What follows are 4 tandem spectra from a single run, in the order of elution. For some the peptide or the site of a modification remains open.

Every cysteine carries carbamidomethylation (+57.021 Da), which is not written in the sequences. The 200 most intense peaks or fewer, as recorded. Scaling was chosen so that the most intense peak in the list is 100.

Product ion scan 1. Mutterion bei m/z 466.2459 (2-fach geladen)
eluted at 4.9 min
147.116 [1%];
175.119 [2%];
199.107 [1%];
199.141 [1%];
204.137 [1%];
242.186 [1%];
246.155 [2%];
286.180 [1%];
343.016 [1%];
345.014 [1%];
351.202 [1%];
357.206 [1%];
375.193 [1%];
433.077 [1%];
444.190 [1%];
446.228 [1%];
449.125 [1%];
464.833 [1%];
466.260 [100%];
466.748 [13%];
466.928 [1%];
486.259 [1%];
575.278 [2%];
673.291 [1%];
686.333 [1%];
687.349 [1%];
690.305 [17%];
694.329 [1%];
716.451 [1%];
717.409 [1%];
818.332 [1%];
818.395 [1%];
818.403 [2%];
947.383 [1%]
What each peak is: y1+ = 175.119, b2+ = 242.186, y2+ = 246.155, b3+ = 357.206, y3+ = 375.193, y5+ = 575.278, b6+ = 686.333, y6+ = 690.305, y7+ = 818.403
Candidates: {"IKDAEEAR": 0.98}
Modified residues: none; Order not shown by the fragments: A4-E5

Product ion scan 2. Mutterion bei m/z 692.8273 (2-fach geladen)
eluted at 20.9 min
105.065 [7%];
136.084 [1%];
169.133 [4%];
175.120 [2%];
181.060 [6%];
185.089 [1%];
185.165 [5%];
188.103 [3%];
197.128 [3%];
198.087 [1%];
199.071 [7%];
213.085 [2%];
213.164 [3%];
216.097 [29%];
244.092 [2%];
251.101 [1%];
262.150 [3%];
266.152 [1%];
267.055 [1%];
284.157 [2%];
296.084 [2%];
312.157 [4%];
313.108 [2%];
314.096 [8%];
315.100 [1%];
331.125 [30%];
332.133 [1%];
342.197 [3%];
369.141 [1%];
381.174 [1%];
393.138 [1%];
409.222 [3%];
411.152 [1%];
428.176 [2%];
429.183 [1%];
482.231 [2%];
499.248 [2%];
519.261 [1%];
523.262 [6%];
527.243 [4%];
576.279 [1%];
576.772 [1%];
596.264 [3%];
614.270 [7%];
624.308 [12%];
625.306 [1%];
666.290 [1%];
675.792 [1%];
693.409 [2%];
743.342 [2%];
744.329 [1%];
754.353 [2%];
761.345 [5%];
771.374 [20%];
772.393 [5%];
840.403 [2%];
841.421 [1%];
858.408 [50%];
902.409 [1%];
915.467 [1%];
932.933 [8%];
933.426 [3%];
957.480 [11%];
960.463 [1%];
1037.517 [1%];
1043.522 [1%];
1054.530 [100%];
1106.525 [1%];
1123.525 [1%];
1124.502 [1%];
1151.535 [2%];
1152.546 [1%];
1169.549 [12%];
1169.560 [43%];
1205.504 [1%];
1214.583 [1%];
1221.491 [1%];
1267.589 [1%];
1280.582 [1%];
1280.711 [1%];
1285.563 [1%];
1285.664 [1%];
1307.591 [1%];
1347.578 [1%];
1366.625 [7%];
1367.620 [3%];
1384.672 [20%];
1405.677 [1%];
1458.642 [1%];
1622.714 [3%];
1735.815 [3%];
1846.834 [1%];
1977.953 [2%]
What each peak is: internal-PV-CO = 169.133, y1+ = 175.120, a2+ = 188.103, internal-PV = 197.128, b2-H2O+ = 198.087, b2-NH3+ = 199.071, internal-DP = 213.085, b2+ = 216.097, internal-QD = 244.092, y2+ = 262.150, internal-DPV = 312.157, b3-NH3+ = 314.096, b3-NH3+ iso1 = 315.100, b3+ = 331.125, y3+ = 409.222, b4-NH3+ = 411.152, b4+ = 428.176, a5+ = 499.248, y9-NH3++ = 519.261, y4+ = 523.262, b5+ = 527.243, y10-H2O++ = 576.279, y10-NH3++ = 576.772, b6-H2O+ = 596.264, b6+ = 614.270, y5+ = 624.308, y5+ iso1 = 625.306, b7-H2O+ = 743.342, y6-NH3+ = 754.353, b7+ = 761.345, y6+ = 771.374, y7-H2O+ = 840.403, y7+ = 858.408, y8+ = 957.480, y9+ = 1054.530, y10-H2O+ = 1151.535, y10-H2O+ iso1 = 1152.546, y10+ = 1169.560, y11-NH3+ = 1280.582
Candidates: {"SQDPVSFTNFSR": 0.99}
Modified residues: none; Order not shown by the fragments: S1-Q2

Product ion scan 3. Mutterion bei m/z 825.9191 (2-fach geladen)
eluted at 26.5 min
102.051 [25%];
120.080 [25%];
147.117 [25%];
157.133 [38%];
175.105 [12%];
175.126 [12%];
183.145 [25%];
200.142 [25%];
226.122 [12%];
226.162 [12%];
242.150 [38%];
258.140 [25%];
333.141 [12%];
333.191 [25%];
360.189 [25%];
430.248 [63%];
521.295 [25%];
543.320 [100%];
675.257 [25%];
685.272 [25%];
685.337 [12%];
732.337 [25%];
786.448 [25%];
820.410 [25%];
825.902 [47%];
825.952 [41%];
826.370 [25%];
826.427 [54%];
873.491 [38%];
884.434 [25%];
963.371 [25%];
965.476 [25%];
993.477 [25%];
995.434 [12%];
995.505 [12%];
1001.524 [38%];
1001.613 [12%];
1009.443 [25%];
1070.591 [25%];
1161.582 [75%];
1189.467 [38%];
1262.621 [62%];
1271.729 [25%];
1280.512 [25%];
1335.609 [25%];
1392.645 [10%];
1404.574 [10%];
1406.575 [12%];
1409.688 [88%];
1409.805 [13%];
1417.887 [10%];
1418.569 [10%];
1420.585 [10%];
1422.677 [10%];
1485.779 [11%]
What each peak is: immonium F = 120.080, b2+ = 242.150, y2+ = 333.191, y3+ = 430.248, y4+ = 543.320, y7+ = 786.448, y8+ = 873.491, y9+ = 1001.524, b9+ = 1009.443, y10+ = 1161.582, y11+ = 1262.621, y12-NH3+ = 1392.645, y12+ = 1409.688
Candidates: {"IQFTCQSSGVLPWK": 0.99}
Modified residues: only the fixed ones; Order not shown by the fragments: I1-Q2, S8-G9, W13-K14

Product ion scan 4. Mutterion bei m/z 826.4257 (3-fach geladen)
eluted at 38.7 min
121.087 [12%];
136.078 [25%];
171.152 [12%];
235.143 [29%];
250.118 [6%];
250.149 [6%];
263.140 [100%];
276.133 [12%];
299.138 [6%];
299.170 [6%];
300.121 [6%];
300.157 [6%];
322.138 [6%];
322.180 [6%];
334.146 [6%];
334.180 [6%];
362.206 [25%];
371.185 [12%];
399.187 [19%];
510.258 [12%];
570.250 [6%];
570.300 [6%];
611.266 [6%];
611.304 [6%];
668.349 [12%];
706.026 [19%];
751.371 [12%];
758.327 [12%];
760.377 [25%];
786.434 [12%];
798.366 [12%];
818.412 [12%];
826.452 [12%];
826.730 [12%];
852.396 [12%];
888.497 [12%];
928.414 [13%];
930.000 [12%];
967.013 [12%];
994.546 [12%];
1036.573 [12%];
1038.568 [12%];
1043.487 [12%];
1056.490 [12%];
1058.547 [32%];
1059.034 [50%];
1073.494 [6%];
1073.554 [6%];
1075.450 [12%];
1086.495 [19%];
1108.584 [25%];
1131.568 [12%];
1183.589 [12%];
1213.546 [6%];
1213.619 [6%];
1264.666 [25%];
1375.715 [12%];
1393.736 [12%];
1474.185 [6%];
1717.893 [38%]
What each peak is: immonium Y = 136.078, a2+ = 235.143, b2+ = 263.140, internal-PSD = 300.121, b3+ = 362.206, internal-VPSD = 399.187, y19+++ = 706.026, y9+ = 1036.573, y19++ = 1058.547, b11+ = 1213.619, y11+ = 1264.666, y12-H2O+ = 1375.715, y15+ = 1717.893
Candidates: {"YVVPSDVPNLEPMFESLLKDGK": 0.60}

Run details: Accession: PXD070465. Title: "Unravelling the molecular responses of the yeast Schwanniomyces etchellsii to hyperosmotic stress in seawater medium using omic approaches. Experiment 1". The sample: organism: Schwanniomyces etchellsii; strain: CECT 11406; material: yeast cells. The proteins underwent trypsin digestion. Mass spectrometer used: TripleTOF 6600+.